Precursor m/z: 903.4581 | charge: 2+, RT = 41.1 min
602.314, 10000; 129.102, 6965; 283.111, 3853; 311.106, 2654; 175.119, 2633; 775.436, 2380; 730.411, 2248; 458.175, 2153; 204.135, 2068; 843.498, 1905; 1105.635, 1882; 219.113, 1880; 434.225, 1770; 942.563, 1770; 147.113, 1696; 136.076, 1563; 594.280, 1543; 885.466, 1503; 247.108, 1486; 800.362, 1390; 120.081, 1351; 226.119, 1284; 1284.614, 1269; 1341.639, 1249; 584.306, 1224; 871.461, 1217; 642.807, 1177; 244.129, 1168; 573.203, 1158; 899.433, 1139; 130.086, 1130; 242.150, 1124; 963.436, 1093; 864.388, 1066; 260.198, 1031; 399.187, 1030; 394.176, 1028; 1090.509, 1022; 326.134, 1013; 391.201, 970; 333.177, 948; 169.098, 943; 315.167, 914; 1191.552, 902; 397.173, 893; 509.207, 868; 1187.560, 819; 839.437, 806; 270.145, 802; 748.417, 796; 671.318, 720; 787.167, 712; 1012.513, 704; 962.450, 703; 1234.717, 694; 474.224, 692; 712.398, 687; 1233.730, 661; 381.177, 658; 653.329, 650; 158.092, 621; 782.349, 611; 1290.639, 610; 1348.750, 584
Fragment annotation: imm F = 120.081, y1-H2O = 129.102, y1-NH3 = 130.086, imm Y = 136.076, y1 = 147.113, internal PA = 169.098, y2 = 204.135, internal DK = 244.129, b2-CH4SO = 247.108, internal PAT = 270.145, a2 = 283.111, b2 = 311.106, y3-H2O = 315.167, y3 = 333.177, internal FDK = 391.201, b3-CH4SO = 394.176, internal PATE = 399.187, y4 = 434.225, b3 = 458.175, b4-CH4SO = 509.207, b4 = 573.203, y6-H2O = 584.306, y6 = 602.314, y7-H2O = 712.398, y7 = 730.411, y13++ = 748.417, b6-CH4SO = 800.362, y8 = 843.498, parent-CH4SO++ = 871.461, b7-CH4SO = 899.433, y9 = 942.563, b7 = 963.436, b8-CH4SO = 1012.513, y10 = 1105.635, y11 = 1233.730, y12 = 1348.750
Sequences that fit:
- M(ox)YFDKYVLKPATEGK: 0.99
Modifications: oxidation on M1 | Molecular formula: C84H128N18O24S | Mass error: -2.9 ppm | Share of listed intensity explained: 68% | From protein: ATPase family AAA domain-containing protein 3A (ATAD3A, Q9NVI7) | Species: Homo sapiens | Neutral mass: 1804.902 Da

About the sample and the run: Source species: Homo sapiens. Sample conditions: material: purified centrosomes; extract: centrosome fraction; method: nanoLC-MS/MS, Q Exactive. The proteins had been digested by trypsin. Precursors were fragmented using HCD.